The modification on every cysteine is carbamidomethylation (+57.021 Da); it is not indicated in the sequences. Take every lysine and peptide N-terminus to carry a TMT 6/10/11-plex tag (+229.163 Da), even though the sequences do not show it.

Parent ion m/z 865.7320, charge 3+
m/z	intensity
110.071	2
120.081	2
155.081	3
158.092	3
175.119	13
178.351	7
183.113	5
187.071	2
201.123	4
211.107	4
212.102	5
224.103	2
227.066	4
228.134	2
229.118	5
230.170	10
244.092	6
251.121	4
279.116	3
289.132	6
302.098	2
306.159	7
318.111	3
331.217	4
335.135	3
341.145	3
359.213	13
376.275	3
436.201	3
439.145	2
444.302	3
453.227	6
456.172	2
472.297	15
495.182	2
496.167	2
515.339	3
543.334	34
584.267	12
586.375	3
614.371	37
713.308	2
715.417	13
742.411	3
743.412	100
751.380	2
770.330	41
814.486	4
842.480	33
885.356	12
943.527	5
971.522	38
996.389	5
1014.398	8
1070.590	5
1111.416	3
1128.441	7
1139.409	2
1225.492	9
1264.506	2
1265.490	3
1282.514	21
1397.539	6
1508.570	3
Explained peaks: y1 (175.119); y2 (306.159); y3 (453.227); y4 (584.267); y5 (713.308); y6 (770.330); y7 (885.356); y8 (1014.398); y9 (1128.441); y10 (1225.492); y11 (1282.514); y12 (1397.539); b1 (359.213); b2 (472.297); b3 (543.334); b4 (614.371); b5 (743.412); b6 (842.480); b7 (971.522); b8 (1070.590); y1-NH3 (158.092); y2-NH3 (289.132); y3-NH3 (436.201); y8-H2O (996.389); y9-NH3 (1111.416); y11-H2O (1264.506); y11-NH3 (1265.490); y13-NH3 (1508.570); a1 (331.217); a2 (444.302); a3 (515.339); a4 (586.375); a5 (715.417); a6 (814.486); a7 (943.527); GP internal (155.081); GE internal (187.071); EV-CO internal (201.123); EV-H2O internal (211.107); PN internal (212.102); VQ internal (228.134); EV internal (229.118); QD internal (244.092); MF-CO internal (251.121); MF internal (279.116); EDG internal (302.098); GEM internal (318.111); PNE internal (341.145); PNED internal (456.172); imm(F) (120.081); tag ion (230.170)
Sequence: ELAAEVEVQDGPNEDGEMFMR
P(correct): 99%
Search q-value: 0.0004 | Source protein: Cytochrome c1, heme protein, mitochondrial (CYC1, P08574) | Position in protein: 147-167 | Residues whose order the peaks leave open: none

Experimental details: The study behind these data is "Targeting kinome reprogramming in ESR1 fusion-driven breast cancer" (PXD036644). The study covers Homo sapiens and Mus musculus. Recorded for this sample: material: patient-derived xenograft tumor; clinical group: ER-positive breast cancer; fraction: 04. Proteins were digested with trypsin. Peptides were fragmented with HCD and the spectra were recorded on LTQ Orbitrap.